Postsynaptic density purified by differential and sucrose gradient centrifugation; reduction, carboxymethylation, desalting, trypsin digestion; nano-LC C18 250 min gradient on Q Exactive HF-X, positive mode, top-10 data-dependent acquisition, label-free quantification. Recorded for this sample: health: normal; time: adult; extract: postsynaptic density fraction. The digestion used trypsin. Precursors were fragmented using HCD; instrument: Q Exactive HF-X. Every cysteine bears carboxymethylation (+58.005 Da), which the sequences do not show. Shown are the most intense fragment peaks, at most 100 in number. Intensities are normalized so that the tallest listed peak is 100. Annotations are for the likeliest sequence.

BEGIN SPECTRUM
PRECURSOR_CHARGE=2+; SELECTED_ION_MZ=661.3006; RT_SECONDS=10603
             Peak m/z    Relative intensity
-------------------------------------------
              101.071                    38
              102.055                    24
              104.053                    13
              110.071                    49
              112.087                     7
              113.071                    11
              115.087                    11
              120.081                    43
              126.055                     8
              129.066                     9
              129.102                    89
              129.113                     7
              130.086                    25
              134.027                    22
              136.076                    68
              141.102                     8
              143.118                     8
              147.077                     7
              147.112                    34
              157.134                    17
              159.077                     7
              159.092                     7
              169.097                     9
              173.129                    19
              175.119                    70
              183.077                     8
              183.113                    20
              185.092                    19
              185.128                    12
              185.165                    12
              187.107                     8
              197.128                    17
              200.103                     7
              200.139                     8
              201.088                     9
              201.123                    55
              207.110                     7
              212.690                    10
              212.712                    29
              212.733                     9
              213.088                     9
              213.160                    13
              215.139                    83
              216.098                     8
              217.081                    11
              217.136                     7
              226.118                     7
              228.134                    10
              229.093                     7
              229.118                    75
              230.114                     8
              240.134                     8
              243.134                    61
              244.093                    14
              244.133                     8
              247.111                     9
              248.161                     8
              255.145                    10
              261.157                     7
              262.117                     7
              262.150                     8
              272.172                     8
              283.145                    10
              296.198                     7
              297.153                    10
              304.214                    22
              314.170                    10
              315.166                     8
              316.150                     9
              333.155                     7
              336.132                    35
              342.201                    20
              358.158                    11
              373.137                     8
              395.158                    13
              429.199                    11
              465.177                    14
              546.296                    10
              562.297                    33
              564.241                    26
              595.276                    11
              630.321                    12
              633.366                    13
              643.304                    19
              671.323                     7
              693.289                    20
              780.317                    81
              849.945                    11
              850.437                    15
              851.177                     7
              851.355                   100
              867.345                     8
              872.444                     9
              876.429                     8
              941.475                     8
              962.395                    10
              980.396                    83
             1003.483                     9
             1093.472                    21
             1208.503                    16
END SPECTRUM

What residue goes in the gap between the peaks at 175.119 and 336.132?
They sit 161.013 apart, and that matches cysteine (C) with carboxymethylation (residue mass 161.015).

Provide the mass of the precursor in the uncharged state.
M = (m/z − 1.00728) × 2 = 1320.587 Da.

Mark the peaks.
175.119 -> y1 +R, 336.132 -> y2 +C, 465.177 -> y3 +E, 564.241 -> y4 +V, 693.289 -> y5 +E, 780.317 -> y6 +S, 851.355 -> y7 +A, 980.396 -> y8 +E, 1093.472 -> y9 +I, 1208.503 -> y10 +D, 229.118 -> b2 +LD, 342.201 -> b3 +I, 962.395 -> y8-H2O, 201.123 -> a2, 314.170 -> int. IEA, 316.150 -> int. SEV, 358.158 -> int. DIE, 429.199 -> int. DIEA, 102.055 -> E immonium, 112.087 -> R-NH3 immonium, 129.113 -> R immonium

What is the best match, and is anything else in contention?
LDIEASEVECR (0.99)

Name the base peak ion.
m/z: 851.355 | Ion: y7 | Description: the last 7 residues (ASEVECR), charge 1+

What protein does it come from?
Microtubule actin crosslinking factor 1 (MACF1, A0A8I3WPV5, Callithrix jacchus), residues 5306 to 5316.